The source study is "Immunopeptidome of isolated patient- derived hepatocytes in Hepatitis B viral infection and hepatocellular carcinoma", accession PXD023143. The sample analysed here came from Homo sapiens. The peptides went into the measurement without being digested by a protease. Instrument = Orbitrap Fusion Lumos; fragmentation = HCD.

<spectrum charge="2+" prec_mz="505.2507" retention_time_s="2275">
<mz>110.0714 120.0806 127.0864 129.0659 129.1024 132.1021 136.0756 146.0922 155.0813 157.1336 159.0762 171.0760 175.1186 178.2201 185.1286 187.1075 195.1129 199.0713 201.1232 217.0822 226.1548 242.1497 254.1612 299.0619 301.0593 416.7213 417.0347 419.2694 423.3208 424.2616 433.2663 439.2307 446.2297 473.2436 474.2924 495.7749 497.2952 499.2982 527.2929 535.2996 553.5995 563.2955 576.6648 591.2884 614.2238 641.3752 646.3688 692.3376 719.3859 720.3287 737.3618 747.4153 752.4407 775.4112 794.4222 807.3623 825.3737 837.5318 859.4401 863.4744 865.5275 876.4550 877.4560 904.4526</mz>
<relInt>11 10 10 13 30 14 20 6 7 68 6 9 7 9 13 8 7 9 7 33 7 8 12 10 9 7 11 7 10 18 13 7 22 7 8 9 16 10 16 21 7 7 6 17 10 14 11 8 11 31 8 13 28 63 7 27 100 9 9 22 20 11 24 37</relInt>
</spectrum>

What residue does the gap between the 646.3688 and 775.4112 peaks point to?
The spacing of 129.0424 matches glutamate (E), whose residue mass is 129.0426.

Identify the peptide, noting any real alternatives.
AIGRTFEES, very strong

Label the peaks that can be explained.
y7 at 825.3737, a2 at 157.1336, b7 at 775.4112, b8 at 904.4526, y2-H2O at 217.0822, y7-H2O at 807.3623, a7 at 747.4153, b2 at 185.1286, b6 at 646.3688, a8 at 876.4550, imm. F at 120.0806, b5 at 499.2982, b3 at 242.1497

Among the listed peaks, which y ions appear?
y7.

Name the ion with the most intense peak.
The peak at m/z 825.3737 is y7: the last 7 residues (GRTFEES), charge 1+.